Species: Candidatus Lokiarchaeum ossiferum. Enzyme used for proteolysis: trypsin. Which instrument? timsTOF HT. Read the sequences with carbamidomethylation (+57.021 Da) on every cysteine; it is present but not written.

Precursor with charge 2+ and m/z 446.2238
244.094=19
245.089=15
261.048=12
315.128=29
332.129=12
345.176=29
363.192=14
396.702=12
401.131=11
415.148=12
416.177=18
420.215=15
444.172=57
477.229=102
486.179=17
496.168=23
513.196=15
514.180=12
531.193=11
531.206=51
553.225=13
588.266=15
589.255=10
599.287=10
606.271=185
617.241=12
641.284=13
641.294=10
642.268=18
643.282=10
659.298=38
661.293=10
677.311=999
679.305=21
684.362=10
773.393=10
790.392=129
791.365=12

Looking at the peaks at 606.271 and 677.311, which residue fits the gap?
The spacing of 71.040 matches alanine (A), whose residue mass is 71.037.

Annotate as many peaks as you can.
477.229 is y4, 606.271 is y5 +E, 677.311 is y6 +A, 790.392 is y7 +L, 345.176 is y3-H2O, 588.266 is y5-H2O, 659.298 is y6-H2O, 244.094 is EN internal, 315.128 is AEN internal, 444.172 is AENE internal

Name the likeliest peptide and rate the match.
TLAENESK 99%